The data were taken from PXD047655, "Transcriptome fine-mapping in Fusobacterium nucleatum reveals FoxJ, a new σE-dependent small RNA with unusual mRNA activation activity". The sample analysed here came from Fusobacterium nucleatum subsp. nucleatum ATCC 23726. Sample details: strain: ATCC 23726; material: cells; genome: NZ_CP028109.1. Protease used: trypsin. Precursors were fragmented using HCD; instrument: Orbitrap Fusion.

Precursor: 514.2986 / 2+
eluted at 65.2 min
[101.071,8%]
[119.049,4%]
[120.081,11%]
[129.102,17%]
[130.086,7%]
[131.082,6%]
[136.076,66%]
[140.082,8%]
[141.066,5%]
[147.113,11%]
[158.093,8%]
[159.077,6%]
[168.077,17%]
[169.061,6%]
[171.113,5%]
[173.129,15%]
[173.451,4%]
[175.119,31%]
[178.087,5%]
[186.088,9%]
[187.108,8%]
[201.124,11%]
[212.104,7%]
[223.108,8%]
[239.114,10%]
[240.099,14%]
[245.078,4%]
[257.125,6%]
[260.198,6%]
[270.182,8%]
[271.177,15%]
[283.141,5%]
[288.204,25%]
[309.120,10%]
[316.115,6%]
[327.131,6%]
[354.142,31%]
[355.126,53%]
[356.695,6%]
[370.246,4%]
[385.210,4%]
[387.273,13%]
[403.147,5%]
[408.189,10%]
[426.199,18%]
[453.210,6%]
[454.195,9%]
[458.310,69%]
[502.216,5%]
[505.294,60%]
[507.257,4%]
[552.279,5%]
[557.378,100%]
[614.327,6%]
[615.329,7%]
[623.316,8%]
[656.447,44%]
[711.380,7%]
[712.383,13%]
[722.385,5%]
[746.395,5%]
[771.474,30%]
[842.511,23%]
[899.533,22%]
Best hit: QGADVVAVIR [99%]
Molecular formula: C44H78N14O14
Calculated monoisotopic mass: 1026.5822 Da
Precursor error: +0.4 ppm
Share of listed intensity explained: 67%
Backbone bonds with an ion: 9 of 9
Observed mass: 1026.583 Da
Order taken from the database: none
Annotation:
* 101.071 = a1
* 158.093 = a2
* 168.077 = b2-18
* 169.061 = b2-17
* 171.113 = int. VA
* 175.119 = y1
* 186.088 = b2
* 239.114 = b3-18
* 240.099 = b3-17
* 257.125 = b3
* 270.182 = int. VVA
* 271.177 = y2-17
* 288.204 = y2
* 354.142 = b4-18
* 355.126 = b4-17
* 370.246 = y3-17
* 385.210 = int. ADVV
* 387.273 = y3
* 453.210 = b5-18
* 454.195 = b5-17
* 458.310 = y4
* 505.294 = prec-18^2
* 552.279 = b6-18
* 557.378 = y5
* 623.316 = b7-18
* 656.447 = y6
* 722.385 = b8-18
* 771.474 = y7
* 842.511 = y8
* 899.533 = y9